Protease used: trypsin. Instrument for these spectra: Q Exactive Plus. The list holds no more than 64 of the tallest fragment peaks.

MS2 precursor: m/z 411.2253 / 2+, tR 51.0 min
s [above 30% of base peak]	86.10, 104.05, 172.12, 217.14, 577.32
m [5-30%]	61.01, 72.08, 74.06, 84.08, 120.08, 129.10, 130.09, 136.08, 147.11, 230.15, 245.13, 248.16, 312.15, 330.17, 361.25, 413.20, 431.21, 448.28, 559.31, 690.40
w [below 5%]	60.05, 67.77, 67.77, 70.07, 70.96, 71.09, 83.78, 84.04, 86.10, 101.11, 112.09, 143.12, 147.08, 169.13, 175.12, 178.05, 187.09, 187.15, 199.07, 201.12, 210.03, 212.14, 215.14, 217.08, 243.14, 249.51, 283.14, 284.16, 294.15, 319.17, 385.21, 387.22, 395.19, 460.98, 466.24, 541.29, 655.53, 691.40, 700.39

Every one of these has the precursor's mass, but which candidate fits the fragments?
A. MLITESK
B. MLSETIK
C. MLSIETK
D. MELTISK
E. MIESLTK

It is E, MIESLTK.

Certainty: 99%
Peak assignments:
217.14: a_2
104.05: Imm-M
577.32: y_5
86.10: Imm-L/I
248.16: y_2
690.40: y_6
129.10: y_1-H2O
147.11: y_1
448.28: y_4
559.31: y_5-H2O
84.08: Imm-K-NH3
74.06: Imm-T
245.13: b_2
130.09: y_1-NH3
312.15: int. IES-H2O
230.15: y_2-H2O
361.25: y_3
330.17: int. IES
431.21: int. ESLT
215.14: int. LT
243.14: int. IE
199.07: int. ES-H2O
60.05: Imm-S
217.08: int. ES
84.04: Imm-E-H2O
201.12: int. SL
187.15: int. LT-CO
101.11: Imm-K